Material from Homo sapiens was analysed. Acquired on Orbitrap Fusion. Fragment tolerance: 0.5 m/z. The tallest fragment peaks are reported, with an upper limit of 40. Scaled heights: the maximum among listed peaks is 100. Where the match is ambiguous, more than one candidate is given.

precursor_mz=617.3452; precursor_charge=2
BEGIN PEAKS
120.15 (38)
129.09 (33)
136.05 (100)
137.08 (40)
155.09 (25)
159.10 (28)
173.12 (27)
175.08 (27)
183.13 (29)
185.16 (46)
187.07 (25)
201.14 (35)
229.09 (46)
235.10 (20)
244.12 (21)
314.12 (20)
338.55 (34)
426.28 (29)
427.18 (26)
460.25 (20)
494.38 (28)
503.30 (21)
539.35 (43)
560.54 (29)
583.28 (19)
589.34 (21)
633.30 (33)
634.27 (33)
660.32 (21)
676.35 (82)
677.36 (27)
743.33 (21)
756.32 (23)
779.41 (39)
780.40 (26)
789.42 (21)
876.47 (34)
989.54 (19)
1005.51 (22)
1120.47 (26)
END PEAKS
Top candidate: IDESIHLQLR[+10.0083], probability 0.99
Monoisotopic mass: 1232.6753 Da
Matched intensity: 39%
Measured neutral mass: 1232.676 Da
Stretches of unproven order: Q8-L9
Assigned peaks:
676.35: y5
185.16: y1
229.09: b2
539.35: y4
201.14: a2
338.55: y5²⁺
876.47: y7
426.28: y3
494.38: y8-H2O²⁺
677.36: y5 iso1
1120.47: y9
1005.51: y8
503.30: y8²⁺
789.42: y6